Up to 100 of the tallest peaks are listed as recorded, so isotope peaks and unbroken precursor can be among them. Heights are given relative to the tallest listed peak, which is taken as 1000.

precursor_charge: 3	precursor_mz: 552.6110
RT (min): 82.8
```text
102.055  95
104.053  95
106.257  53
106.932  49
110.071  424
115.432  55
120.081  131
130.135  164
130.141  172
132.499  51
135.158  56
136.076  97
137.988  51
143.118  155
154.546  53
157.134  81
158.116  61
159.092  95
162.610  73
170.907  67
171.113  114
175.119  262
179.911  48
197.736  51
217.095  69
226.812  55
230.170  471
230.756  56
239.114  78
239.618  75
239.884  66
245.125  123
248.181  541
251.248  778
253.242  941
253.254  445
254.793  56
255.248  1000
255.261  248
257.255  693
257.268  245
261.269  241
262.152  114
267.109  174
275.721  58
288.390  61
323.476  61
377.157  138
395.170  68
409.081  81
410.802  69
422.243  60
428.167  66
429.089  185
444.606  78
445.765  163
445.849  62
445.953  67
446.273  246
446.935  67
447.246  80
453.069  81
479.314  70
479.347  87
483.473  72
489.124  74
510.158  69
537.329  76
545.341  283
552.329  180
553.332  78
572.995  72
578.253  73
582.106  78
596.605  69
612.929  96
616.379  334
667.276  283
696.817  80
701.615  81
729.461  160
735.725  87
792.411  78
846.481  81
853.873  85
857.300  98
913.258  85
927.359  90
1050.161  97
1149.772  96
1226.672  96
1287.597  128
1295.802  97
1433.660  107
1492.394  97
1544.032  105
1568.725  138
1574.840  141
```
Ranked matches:
  HEQTGNMELAVALSR, very strong, 99%
PTMs: none
Theoretical neutral mass: 1654.8097 Da
Bonds covered: 9 of 14
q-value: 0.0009
Neutral mass: 1654.811 Da
Interpreted peaks: 110.071 imm(H) | 616.379 y6 | 545.341 y5 | 667.276 b6 | 175.119 y1 | 446.273 y4 | 267.109 b2 | 130.141 reporter | 130.135 reporter | 729.461 y7 | 377.157 b3-H2O | 245.125 y2-NH3 | 262.152 y2 | 104.053 imm(M) | 102.055 imm(E) | 927.359 b8 | 239.114 a2 | 395.170 b3

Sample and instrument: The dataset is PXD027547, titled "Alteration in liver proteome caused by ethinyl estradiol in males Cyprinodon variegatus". The sample was prepared from Cyprinodon variegatus. Conditions of this sample: run type: fraction series; material: liver; sex: male; TMT mix: 5 ethinyl estradiol 100 ng/L pools and 5 solvent control (DMSO) pools; time: 7 days exposure. Proteins were digested with trypsin. Instrument of acquisition: LTQ Orbitrap Elite.